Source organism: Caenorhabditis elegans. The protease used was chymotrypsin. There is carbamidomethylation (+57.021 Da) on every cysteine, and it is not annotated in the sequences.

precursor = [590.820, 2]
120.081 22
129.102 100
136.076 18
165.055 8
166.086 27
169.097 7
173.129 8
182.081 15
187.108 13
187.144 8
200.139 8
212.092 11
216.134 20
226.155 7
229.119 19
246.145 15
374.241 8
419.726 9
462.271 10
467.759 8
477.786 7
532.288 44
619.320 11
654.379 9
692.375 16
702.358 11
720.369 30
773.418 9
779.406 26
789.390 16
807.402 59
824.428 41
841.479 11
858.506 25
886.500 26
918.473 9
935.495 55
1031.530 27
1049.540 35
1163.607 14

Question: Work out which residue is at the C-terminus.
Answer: Leucine or isoleucine, written L/I.

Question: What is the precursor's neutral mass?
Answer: First m/z − 1.00728, then × 2: 1179.625 Da.

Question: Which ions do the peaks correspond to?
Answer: 246.145 y2, 374.241 y3, 532.288 b4, 619.320 b5, 720.369 b6, 807.402 b7, 935.495 b8, 1049.540 b9, 229.119 y2-NH3, 702.358 b6-H2O, 789.390 b7-H2O, 918.473 b8-NH3, 1031.530 b9-H2O, 692.375 a6, 779.406 a7, 216.134 int. SK, 120.081 immonium F

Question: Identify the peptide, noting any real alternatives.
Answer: RFLDSTSKNL
Estimated probability: 0.99